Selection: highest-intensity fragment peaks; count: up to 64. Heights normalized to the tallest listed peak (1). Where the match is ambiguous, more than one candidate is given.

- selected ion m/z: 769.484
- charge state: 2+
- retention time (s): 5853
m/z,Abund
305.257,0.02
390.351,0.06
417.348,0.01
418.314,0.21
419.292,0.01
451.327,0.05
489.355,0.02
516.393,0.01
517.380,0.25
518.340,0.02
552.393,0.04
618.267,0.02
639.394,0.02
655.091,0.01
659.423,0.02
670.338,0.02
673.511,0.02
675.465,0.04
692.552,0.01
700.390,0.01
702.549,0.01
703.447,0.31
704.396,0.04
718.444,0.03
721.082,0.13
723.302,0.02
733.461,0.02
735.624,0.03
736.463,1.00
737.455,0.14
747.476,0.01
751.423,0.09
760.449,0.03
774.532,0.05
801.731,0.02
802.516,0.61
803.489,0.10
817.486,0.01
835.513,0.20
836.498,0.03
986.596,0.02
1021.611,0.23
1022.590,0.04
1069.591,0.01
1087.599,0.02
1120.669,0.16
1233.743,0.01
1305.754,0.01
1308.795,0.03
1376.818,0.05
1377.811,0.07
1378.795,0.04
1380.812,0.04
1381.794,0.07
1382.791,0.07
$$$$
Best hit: [TMTpro]-LVWVPSTK[TMTpro] (prob. 99%)
Mods: a TMTpro tag on the N-terminus and a TMTpro tag on K8
Chemical formula: C61[13C]14H122N12[15N]4O17
Calculated monoisotopic mass: 1536.9525 Da
Explained intensity: 73%
Backbone bonds with an ion: 7 of 7
Protein: Myosin-9 (Myh9, Q62812)
Observed mass: 1536.953 Da
Explained peaks: b1 (418.314) | y1 (451.327) | a2 (489.355) | b2 (517.380) | y3 (639.394) | a3 (675.465) | b3 (703.447) | y4-H2O (718.444) | y4 (736.463) | y4 iso1 (737.455) | precursor-H2O(2+) (760.449) | a4 (774.532) | b4 (802.516) | y5-H2O (817.486) | y5 (835.513) | b6 (986.596) | y6 (1021.611) | y7 (1120.669)

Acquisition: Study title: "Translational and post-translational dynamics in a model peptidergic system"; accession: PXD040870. Species: Rattus norvegicus. Sample details: strain: Sprague Dawley; material: supraoptic nucleus (neuronal cell bodies); group: treatments mixed within TMT plex: control and 48 h water deprivation; fraction: 12. The peptides result from digestion with trypsin. Instrument used: Orbitrap Fusion Lumos. Fragmentation used: CID.